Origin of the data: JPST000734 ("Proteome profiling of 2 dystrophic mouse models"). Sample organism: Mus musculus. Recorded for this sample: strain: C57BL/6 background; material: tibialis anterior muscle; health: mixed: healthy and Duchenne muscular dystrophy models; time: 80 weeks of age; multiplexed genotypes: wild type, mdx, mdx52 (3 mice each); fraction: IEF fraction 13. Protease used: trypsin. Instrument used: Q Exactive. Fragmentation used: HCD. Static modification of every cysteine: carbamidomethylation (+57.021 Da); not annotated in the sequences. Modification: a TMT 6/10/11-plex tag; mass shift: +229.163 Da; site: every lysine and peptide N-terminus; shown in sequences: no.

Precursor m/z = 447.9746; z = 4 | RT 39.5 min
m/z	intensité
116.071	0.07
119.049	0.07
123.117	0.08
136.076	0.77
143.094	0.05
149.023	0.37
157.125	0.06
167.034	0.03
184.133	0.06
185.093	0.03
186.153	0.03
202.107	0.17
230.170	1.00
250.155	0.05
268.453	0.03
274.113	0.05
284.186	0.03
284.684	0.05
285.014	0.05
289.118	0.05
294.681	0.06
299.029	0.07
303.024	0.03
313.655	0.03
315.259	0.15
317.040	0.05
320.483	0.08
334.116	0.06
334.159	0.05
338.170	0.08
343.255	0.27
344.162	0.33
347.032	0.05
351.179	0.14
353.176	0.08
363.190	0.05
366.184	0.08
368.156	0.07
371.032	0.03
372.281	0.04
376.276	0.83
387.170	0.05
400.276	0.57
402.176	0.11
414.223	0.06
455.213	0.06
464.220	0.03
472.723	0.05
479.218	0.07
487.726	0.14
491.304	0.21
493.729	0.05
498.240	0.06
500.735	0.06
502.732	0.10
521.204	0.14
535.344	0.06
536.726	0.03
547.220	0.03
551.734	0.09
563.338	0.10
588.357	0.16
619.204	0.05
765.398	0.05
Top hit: IGYSDPSDVPDK plus a calcium ion in place of two protons (+37.947 Da), site not determined
Estimated confidence: 0.90
Protein: Titin (Ttn, A2ASS6)
Position in protein: 21459-21470
Taxon: Mus musculus
Observed mass: 1787.869 Da
Matched peaks: immonium Y 136.076, internal PS 185.093, tag ion 230.170, y3++ 294.681, a1 315.259, b1 343.255, a2 372.281, y1 376.276, b2 400.276, y6-H2O++ 455.213, y6++ 464.220, y2 491.304, a3 535.344, b3 563.338, y3 588.357, b5 765.398